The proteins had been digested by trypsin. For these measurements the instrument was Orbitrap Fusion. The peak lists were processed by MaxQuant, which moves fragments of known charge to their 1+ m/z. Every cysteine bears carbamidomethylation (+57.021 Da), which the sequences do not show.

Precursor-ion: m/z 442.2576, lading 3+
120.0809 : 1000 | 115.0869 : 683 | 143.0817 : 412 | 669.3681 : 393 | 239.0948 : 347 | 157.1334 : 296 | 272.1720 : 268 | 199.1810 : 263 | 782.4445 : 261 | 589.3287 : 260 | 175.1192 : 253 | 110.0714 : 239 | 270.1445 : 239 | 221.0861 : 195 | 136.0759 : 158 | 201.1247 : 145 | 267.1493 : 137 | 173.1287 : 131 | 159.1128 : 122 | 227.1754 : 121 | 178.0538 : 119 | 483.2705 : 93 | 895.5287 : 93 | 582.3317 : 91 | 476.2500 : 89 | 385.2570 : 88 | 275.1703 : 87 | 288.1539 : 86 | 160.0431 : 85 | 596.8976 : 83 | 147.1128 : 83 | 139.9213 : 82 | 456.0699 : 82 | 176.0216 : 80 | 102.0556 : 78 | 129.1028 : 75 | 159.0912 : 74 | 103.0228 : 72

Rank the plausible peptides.
AASSLLLSVAHAGK (near certain, 99%)

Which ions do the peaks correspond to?
y1 147.1128
y3 275.1703
y5 483.2705
y6 582.3317
y7 669.3681
y8 782.4445
y9 895.5287
b2 143.0817
y1-H2O 129.1028
a2 115.0869
int(SSL-H2O) 270.1445
int(SSL) 288.1539
imm. H 110.0714

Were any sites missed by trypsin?
Count: 0.

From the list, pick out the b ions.
b2.

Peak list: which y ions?
y1, y3, y5, y6, y7, y8 and y9.